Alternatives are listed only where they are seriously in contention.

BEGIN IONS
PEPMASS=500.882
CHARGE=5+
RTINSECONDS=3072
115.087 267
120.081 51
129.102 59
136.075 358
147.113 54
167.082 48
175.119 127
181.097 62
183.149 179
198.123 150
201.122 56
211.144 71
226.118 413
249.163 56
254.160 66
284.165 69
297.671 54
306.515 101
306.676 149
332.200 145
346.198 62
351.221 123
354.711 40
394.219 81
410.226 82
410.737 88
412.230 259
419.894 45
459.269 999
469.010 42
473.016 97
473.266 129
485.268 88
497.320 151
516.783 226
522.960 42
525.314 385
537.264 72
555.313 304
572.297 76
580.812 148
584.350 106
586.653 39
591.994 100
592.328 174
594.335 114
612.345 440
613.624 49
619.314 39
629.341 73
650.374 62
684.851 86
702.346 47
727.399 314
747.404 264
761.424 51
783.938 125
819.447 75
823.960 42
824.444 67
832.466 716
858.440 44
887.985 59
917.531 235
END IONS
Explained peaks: nothing assigned
Candidates, best first: unknown
Neutral mass: 2499.374 Da

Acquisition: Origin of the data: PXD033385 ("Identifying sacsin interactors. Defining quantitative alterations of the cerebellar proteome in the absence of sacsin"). The study's record names Homo sapiens and Mus musculus. Enzyme used for proteolysis: trypsin. Fragmented by HCD.